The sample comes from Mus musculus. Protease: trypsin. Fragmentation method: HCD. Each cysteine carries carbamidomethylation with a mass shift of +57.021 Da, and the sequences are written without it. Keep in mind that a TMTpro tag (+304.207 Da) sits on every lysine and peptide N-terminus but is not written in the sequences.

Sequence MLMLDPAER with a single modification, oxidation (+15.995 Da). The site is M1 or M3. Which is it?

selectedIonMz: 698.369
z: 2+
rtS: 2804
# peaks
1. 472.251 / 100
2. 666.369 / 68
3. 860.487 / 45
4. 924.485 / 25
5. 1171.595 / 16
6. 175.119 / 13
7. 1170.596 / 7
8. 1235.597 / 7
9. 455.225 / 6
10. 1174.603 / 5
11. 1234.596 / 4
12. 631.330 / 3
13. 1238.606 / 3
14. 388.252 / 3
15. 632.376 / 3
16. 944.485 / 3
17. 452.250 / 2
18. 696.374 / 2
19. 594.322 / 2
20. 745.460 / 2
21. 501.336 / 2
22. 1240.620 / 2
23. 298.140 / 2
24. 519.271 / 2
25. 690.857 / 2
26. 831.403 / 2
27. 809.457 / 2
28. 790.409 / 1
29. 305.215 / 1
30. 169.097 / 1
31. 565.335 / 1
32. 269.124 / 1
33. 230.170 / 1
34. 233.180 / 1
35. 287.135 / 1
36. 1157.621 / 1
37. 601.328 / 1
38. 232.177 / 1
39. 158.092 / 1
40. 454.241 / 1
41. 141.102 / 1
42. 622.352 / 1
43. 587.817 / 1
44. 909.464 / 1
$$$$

The site is M1: M(+15.99)LMLDPAER. On the basis of b1 at 452.250, y7 at 831.403 and y8 at 944.485, the site that fits is M1, not M3.

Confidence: 0.99
Peak labels:
mz,ion
175.119,y1 +R
472.251,y4 +PAE
831.403,y7 +MLD
944.485,y8 +L
452.250,b1 +M(+15.99)
565.335,b2 +L
696.374,b3 +M
809.457,b4 +L
924.485,b5 +D
158.092,y1-NH3
287.135,y2-NH3
454.241,y4-H2O
455.225,y4-NH3
501.336,b2-CH4SO
632.376,b3-CH4SO
745.460,b4-CH4SO
860.487,b5-CH4SO
1157.621,b8-CH4SO
666.369,parent-CH4SO++
141.102,int PA-CO
169.097,int PA
298.140,int PAE
305.215,intact tag